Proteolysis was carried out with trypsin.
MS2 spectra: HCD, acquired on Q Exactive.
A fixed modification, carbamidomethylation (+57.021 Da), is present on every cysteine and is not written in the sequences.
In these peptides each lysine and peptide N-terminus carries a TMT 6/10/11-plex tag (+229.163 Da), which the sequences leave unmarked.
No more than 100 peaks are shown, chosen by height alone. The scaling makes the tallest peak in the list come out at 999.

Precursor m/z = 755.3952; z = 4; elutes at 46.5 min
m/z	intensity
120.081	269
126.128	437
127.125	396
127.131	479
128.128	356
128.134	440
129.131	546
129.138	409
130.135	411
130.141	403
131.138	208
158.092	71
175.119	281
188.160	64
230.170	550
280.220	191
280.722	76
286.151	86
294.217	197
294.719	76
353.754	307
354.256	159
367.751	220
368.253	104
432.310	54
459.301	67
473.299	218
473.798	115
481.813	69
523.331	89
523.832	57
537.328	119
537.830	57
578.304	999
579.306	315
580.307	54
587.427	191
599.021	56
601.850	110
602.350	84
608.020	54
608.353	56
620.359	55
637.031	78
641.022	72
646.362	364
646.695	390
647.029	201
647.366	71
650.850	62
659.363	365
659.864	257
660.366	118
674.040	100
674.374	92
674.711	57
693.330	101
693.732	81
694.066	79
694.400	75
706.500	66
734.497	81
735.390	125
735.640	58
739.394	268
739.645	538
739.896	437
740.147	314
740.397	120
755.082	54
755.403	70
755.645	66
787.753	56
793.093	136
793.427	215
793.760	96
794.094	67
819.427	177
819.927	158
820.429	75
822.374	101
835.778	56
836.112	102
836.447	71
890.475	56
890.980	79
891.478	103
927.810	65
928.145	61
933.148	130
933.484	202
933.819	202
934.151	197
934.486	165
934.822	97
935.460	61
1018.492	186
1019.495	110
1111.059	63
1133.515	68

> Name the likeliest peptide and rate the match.
- KFPNQEDFKDM[+15.9949]IEDAGFQR 99%

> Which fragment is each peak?
578.304 y5 | 230.170 tag ion | 129.131 reporter | 739.645 p-CH4SO⁴⁺ M+1 | 127.131 reporter | 128.134 reporter | 126.128 reporter | 739.896 p-CH4SO⁴⁺ M+2 | 130.135 reporter | 129.138 reporter | 130.141 reporter | 127.125 reporter | 646.695 b10³⁺ M+1 | 659.363 b7²⁺ | 646.362 b10³⁺ | 128.128 reporter | 579.306 y5 M+1 | 740.147 p-CH4SO⁴⁺ M+3 | 175.119 y1 | 120.081 imm(F) | 739.394 p-CH4SO⁴⁺ | 659.864 b7²⁺ M+1 | 367.751 b2²⁺ | 473.299 b4²⁺ | 131.138 reporter | 647.029 b10³⁺ M+2 | 294.217 b1²⁺ | 587.427 b1 | 1018.492 y9-CH4SO | 735.390 int DFKD | 537.328 b5²⁺ | 660.366 b7²⁺ M+2 | 473.798 b4²⁺ M+1 | 1019.495 y9-CH4SO M+1 | 601.850 b6²⁺ | 368.253 b2²⁺ M+1 | 693.330 y6 | 822.374 y7 | 286.151 y2-NH3 | 602.350 b6²⁺ M+1 | 734.497 b2 | 294.719 b1²⁺ M+1 | 647.366 b10³⁺ M+3 | 158.092 y1-NH3 | 1133.515 y10-CH4SO | 706.500 a2 | 650.850 b7-NH3²⁺ | 935.460 y8 | 537.830 b5²⁺ M+1 | 608.353 b9³⁺ M+1 | 620.359 int DFK | 608.020 b9³⁺ | 580.307 y5 M+2